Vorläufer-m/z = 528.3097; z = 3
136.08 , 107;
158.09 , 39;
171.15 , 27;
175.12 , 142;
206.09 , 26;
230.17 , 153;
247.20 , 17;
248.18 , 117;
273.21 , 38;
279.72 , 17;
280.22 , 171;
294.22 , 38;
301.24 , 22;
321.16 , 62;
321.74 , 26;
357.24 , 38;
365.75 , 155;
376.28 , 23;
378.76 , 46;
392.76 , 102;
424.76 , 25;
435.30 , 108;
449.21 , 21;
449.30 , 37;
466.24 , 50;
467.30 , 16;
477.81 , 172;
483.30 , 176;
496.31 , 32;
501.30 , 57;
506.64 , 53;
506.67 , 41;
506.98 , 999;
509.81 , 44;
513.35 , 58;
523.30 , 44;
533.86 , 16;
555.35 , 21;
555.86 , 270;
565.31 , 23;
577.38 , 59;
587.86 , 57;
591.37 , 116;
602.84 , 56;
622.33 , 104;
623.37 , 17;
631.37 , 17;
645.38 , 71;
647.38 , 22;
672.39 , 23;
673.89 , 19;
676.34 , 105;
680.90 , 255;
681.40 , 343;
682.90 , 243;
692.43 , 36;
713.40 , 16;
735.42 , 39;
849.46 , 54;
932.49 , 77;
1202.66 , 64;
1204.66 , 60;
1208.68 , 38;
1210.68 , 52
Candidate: [+229.1629]-K[+229.1629]M[+15.9949]NLGVGAYR (confidence 0.99)
Modifications: a TMT 6/10/11-plex tag on the N-terminus, a TMT 6/10/11-plex tag on K1 and oxidation on M2
Elemental formula: C64[13C]8H121N17[15N]2O18S
Precursor error: +0.4 ppm
Bond coverage: 9 of 9
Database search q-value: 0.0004
Fragment assignments: imm(Y) at 136.08, y1-NH3 at 158.09, y1 at 175.12, whole tag at 230.17, b1++ at 294.22, y2-NH3 at 321.16, b3++ at 424.76, y4-NH3 at 449.21, y4 at 466.24, p-CH4SO+++ at 506.98, b5++ at 509.81, y5 at 565.31, b7++ at 587.86, y6 at 622.33, b8++ at 623.37, y7 at 735.42, y8 at 849.46, y9-CH4SO at 932.49

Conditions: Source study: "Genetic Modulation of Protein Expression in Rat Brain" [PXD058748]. Source organism: Rattus norvegicus. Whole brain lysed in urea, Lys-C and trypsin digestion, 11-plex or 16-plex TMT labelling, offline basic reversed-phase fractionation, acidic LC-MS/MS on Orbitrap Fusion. Recorded for this sample: material: whole brain. Proteins were subjected to digestion with trypsin. Acquired on Orbitrap Fusion with HCD.